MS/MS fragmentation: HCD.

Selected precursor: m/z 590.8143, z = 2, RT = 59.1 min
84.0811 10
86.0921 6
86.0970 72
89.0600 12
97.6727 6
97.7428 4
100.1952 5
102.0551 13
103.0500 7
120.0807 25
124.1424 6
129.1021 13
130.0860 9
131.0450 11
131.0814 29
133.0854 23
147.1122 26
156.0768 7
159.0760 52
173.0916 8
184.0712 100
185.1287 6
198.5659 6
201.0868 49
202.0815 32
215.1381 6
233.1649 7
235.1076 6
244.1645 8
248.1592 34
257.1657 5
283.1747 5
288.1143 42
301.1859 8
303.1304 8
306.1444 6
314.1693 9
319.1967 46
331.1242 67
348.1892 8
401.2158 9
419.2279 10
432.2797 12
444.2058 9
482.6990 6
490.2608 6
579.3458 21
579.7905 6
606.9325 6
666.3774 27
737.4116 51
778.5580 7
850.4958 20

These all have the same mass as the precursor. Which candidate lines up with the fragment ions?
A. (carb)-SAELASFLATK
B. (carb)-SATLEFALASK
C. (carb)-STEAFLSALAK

Candidate A, (carb)-SAELASFLATK. Per candidate, the matched b and y ions number 12 for A, 4 for B and 2 for C.

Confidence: confident, 99%
Fragment matches: 84.0811 = imm. K-NH3; 86.0970 = imm. L/I; 102.0551 = imm. E; 103.0500 = a1; 120.0807 = imm. F; 129.1021 = y1-H2O; 130.0860 = y1-NH3; 131.0450 = b1; 131.0814 = internal-AS-CO; 147.1122 = y1; 159.0760 = internal-AS; 173.0916 = internal-AT; 184.0712 = b2-H2O; 185.1287 = internal-LA; 201.0868 = internal-AE; 202.0815 = b2; 235.1076 = internal-SF; 248.1592 = y2; 301.1859 = y3-H2O; 303.1304 = a3; 306.1444 = internal-ASF; 314.1693 = internal-AEL; 319.1967 = y3; 331.1242 = b3; 348.1892 = internal-SFL; 419.2279 = internal-LASF; 432.2797 = y4; 444.2058 = b4; 579.3458 = y5; 666.3774 = y6; 737.4116 = y7; 850.4958 = y8